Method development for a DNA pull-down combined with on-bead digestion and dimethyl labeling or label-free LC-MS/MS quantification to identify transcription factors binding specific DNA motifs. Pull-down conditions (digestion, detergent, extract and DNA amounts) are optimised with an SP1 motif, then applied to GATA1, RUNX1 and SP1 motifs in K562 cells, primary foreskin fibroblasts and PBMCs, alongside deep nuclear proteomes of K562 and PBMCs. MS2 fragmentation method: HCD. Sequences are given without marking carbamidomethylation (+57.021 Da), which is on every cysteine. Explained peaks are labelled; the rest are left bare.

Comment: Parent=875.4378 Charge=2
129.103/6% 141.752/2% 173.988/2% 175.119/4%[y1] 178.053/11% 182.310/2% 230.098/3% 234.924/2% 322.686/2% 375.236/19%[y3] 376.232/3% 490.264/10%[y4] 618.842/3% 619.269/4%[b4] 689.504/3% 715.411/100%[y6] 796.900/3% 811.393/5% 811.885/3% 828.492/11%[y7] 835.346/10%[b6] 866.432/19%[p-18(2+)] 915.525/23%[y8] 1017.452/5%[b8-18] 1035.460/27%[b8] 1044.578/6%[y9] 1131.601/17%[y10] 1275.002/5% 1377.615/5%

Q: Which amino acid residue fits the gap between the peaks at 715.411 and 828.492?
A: Gap: 113.081 | Match: leucine or isoleucine (L/I) | Residue mass: 113.084

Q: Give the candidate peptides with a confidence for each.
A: [Acetyl]-CKKCSESIPKDSLR (99%)

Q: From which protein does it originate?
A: Poly [ADP-ribose] polymerase 1 (PARP1, P09874), residues 21 to 34.

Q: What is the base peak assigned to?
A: For m/z 715.411, the assignment is y6: the last 6 residues (PKDSLR), charge 1+.

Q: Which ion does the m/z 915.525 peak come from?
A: What appears at m/z 915.525 is y8, namely the last 8 residues (SIPKDSLR), charge 1+.

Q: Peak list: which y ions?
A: y1, y3, y4, y6, y7, y8, y9 and y10.